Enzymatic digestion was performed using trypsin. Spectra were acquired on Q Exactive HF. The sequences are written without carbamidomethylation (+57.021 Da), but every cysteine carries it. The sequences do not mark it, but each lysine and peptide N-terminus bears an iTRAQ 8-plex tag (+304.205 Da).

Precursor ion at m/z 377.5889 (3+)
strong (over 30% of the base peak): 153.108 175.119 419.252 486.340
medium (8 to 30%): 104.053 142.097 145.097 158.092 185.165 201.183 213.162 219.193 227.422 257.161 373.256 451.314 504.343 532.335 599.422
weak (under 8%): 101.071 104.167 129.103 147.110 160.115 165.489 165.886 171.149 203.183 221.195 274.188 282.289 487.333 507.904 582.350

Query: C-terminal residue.
That is arginine (R).

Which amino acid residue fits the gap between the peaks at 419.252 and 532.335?
The residue mass of leucine or isoleucine (L/I) is 113.084, which matches the gap of 113.083.

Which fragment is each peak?
419.252 = b1 | 486.340 = y4 | 175.119 = y1 | 532.335 = b2 | 257.161 = y2-17 | 373.256 = y3 | 158.092 = y1-17 | 504.343 = a2 | 599.422 = y5 | 274.188 = y2

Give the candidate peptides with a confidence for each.
NLILVVR [confident, 99%]